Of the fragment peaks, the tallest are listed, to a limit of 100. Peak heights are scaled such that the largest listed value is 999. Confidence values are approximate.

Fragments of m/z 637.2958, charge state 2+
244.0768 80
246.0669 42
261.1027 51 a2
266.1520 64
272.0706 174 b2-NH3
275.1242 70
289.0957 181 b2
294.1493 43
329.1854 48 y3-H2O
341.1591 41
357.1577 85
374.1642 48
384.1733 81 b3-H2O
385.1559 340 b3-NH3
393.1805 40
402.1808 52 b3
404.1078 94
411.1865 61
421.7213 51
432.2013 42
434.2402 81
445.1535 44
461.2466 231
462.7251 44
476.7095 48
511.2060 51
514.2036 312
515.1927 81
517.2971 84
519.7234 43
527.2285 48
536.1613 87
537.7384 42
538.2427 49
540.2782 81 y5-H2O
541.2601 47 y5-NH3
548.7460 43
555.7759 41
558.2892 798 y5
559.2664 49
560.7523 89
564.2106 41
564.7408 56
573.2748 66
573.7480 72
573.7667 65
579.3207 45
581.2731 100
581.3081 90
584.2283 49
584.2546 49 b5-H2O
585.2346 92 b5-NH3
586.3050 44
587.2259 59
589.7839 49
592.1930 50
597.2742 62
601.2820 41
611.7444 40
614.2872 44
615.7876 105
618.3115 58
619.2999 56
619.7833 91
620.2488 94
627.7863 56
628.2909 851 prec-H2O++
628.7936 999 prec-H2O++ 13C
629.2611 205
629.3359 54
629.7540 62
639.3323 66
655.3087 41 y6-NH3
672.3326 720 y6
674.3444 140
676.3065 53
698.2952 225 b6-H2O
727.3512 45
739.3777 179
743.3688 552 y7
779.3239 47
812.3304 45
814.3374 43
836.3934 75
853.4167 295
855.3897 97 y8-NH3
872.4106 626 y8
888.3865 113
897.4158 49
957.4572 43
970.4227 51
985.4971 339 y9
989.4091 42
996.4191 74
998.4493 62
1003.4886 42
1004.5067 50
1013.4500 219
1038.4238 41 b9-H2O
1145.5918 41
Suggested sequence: QC(cam)IEANPNEAK
Certainty: 99%
Other candidates: none found
Mods: carbamidomethylation on C2
Molecular formula: C51H84N16O20S
Precursor mass error: +0.2 ppm
Cleavages seen: 5 of 10
Precursor neutral mass: 1272.577 Da
Order not shown by the fragments: Q1-C2, P7-K11

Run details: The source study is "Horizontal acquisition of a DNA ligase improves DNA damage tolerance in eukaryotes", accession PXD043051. The specimen is from Adineta vaga. Conditions of this sample: material: whole animal soluble protein extract. For digestion, trypsin was used. Spectrometer: timsTOF Pro.